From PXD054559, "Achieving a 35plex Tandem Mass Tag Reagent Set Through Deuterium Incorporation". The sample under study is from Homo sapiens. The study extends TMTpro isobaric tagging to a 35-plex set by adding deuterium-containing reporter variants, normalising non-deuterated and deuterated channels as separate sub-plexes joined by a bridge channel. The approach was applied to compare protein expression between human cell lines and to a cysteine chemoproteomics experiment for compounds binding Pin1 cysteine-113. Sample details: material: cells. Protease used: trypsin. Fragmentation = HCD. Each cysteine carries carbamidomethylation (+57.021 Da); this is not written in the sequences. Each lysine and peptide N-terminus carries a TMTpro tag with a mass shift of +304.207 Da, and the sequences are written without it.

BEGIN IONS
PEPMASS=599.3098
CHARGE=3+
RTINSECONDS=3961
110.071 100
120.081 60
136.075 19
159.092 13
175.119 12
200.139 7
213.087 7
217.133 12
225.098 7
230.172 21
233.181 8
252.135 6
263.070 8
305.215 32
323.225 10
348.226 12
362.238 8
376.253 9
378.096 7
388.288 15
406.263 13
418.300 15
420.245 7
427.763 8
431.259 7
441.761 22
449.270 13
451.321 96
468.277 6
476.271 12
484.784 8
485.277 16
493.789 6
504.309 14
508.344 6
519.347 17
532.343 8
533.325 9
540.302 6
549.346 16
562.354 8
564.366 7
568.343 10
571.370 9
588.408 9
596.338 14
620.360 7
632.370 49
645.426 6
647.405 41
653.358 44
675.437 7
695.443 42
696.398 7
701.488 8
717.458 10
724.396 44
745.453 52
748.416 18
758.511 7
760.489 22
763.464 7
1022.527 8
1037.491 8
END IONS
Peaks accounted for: y1 +K 451.321 | y3 +PF 695.443 | y3 2+ 348.226 | b1 +G 362.238 | b2 +S 449.270 | b3 +F 596.338 | b4 +G 653.358 | b5 +A 724.396 | b2-H2O 431.259 | b8-CH4SO 1037.491 | a3 568.343 | a5 696.398 | int M(+15.99)DD 378.096 | immonium F 120.081 | whole tag 305.215
Top candidate: GSFGAM(+15.99)DDPFK (prob. 99%)
Modifications: oxidation on M6
Formula: C68[13C]14H124N14[15N]4O24S
Protein: Epidermal growth factor receptor substrate 15-like 1 (EPS15L1, Q9UBC2)
Protein's organism: Homo sapiens
Neutral mass: 1794.908 Da